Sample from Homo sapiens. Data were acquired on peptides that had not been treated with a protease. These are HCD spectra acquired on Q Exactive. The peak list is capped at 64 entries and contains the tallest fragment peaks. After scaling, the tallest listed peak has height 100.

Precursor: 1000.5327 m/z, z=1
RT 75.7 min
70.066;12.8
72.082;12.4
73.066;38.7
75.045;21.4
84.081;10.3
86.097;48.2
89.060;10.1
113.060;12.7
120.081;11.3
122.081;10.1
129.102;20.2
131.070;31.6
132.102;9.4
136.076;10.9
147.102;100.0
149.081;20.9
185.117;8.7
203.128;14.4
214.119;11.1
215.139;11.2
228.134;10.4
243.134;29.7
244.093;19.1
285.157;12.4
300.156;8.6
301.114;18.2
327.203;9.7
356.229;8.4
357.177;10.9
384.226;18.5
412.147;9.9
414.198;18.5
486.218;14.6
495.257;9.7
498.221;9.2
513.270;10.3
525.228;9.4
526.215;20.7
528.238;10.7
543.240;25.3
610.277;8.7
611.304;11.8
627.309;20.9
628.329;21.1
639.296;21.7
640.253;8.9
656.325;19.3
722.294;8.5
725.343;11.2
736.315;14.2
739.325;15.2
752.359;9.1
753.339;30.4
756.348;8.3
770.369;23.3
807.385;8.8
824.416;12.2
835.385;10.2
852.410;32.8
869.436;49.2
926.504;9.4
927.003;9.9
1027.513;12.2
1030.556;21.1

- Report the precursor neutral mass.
  M = (m/z − 1.00728) × 1 = 999.525 Da.

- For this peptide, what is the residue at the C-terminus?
  Residue: leucine or isoleucine (L/I).

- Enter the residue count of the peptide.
  Number of residues: 9.

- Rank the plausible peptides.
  {"IENEGLNVL": "secure, 99%"}

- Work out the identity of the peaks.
  72.08 is immonium V, 86.10 is immonium L/I, 132.10 is y1, 215.14 is a2, 243.13 is b2, 285.16 is internal GLN, 300.16 is internal EGL, 301.11 is internal NEG, 327.20 is y3-H2O, 357.18 is b3, 384.23 is internal GLNV, 414.20 is internal NEGL, 486.22 is b4, 525.23 is b5-H2O, 526.22 is b5-NH3, 543.24 is b5, 628.33 is a6, 639.30 is b6-NH3, 656.33 is b6, 752.36 is b7-H2O, 753.34 is b7-NH3, 770.37 is b7, 852.41 is b8-NH3, 869.44 is b8

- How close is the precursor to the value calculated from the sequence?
  With a calculated m/z of 1000.5310, the error comes to +1.7 ppm.

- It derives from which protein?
  Ninein (NIN, Q8N4C6), residues 1316 to 1324.

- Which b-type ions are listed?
  b2, b3, b4, b5, b6, b7 and b8.